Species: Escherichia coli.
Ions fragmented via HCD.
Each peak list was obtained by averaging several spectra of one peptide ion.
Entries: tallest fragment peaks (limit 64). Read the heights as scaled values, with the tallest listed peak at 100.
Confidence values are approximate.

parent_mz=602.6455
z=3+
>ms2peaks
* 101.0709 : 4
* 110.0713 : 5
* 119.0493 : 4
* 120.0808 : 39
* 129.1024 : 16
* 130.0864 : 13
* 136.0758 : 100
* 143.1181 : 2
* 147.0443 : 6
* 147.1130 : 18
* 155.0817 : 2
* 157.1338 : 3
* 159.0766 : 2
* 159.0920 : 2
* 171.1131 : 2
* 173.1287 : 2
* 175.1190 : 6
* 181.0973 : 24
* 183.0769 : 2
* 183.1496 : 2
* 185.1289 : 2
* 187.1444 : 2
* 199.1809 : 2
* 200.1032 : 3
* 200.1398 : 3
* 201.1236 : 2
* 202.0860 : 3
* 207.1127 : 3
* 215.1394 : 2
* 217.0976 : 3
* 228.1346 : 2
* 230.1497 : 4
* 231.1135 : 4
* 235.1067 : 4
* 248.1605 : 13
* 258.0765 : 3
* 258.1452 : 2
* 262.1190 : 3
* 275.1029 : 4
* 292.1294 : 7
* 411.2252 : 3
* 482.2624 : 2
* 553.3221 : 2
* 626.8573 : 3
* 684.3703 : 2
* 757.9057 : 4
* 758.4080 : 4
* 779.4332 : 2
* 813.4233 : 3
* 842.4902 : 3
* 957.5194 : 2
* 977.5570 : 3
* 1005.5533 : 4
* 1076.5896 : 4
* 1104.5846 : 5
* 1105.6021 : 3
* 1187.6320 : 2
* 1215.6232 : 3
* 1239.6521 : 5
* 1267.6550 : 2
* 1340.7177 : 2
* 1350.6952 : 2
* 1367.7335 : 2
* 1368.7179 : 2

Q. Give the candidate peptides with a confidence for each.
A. YQFDFGLRPSIAYTK 0.99

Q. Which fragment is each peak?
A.
* 101.07 = Imm-Q
* 120.08 = Imm-F
* 129.10 = y1-H2O
* 130.09 = y1-NH3
* 136.08 = Imm-Y
* 143.12 = int(GL-CO)
* 147.11 = y1
* 157.13 = int(IA-CO)
* 171.11 = int(GL)
* 173.13 = int(SI-CO)
* 185.13 = int(IA)
* 201.12 = int(SI)
* 207.11 = int(AY-CO)
* 230.15 = y2-H2O
* 235.11 = int(AY)
* 248.16 = y2
* 275.10 = b2-NH3
* 292.13 = b2
* 411.23 = y3
* 482.26 = y4
* 553.32 = y10^2
* 626.86 = y11^2
* 684.37 = y12^2
* 757.91 = y13^2
* 758.41 = y13^2 13C
* 779.43 = y7
* 813.42 = y14-NH3^2
* 1350.70 = y12-NH3
* 1367.73 = y12
* 1368.72 = y12 13C

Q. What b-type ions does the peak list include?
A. b2.

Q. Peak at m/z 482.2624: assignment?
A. Peak at m/z 482.2624, assigned y4: the last 4 residues (AYTK), charge 1+.

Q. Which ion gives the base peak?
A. Ion: Imm-Y. m/z: 136.0758. Corresponds to the immonium ion of tyrosine.